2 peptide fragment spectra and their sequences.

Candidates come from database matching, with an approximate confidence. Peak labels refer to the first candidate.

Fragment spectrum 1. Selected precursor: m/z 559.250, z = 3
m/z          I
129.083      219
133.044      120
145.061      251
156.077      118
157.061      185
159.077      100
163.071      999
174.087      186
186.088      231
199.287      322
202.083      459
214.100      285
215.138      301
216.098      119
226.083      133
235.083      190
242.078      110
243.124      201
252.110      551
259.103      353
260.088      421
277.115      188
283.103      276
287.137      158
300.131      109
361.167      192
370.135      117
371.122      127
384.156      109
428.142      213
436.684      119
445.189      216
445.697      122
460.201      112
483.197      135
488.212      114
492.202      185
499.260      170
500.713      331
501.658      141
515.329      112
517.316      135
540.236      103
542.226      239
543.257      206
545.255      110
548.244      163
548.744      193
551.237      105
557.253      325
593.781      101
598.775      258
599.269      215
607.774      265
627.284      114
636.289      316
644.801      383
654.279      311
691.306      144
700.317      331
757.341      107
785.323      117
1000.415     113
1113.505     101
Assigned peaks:
y2 163.071
y3 277.115
b2 252.110
b6 785.323
b7 2+ 436.684
b8 1000.415
b8 2+ 500.713
b9 1113.505
b9 2+ 557.253
b10 2+ 607.774
b11 2+ 636.289
b12 2+ 700.317
b13 2+ 757.341
y2-H2O 145.061
y3-H2O 259.103
y3-NH3 260.088
b2-NH3 235.083
b6-H2O 2+ 384.156
b8-NH3 2+ 492.202
b9-H2O 2+ 548.244
b9-NH3 2+ 548.744
b10-H2O 2+ 598.775
b10-NH3 2+ 599.269
b11-H2O 2+ 627.284
b12-H2O 2+ 691.306
internal TG 159.077
internal NS-CO 174.087
internal GQ 186.088
internal NS 202.083
internal LT 215.138
internal SQ 216.098
internal TGQ 287.137
internal GQN 300.131
Leading candidate: NHKEEM(ox)SQLTGQNSG, almost certain
Formula: C65H106N22O28S; Calculated mass: 1674.7268 Da; Termini: one end was not made by the enzyme

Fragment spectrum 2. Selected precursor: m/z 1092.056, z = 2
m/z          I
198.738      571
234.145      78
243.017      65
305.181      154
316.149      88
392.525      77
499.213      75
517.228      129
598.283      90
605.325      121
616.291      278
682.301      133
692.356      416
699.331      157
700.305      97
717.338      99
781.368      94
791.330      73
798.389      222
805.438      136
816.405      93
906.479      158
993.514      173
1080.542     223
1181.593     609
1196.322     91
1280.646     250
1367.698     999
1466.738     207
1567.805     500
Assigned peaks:
y2 234.145
y3 305.181
y6 605.325
y7 692.356
y8 805.438
y9 906.479
y10 993.514
y11 1080.542
y12 1181.593
y13 1280.646
y14 1367.698
y16 1567.805
b3 316.149
b5 517.228
b6 616.291
b7 717.338
b8 816.405
b5-H2O 499.213
b6-H2O 598.283
b7-H2O 699.331
b7-NH3 700.305
b8-H2O 798.389
Leading candidate: DLSSNVTVSVTSSTISSNVASK, almost certain
Formula: C89H155N25O38; Calculated mass: 2182.0965 Da; Termini: one end was not made by the enzyme

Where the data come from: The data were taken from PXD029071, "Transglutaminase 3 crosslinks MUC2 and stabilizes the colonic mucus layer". Sample organism: Mus musculus. Conditions of this sample: material: colonic mucus, MUC2 gel band; genotype: Tgm3 knockout. Cleaved with trypsin. The instrument used was Q Exactive HF.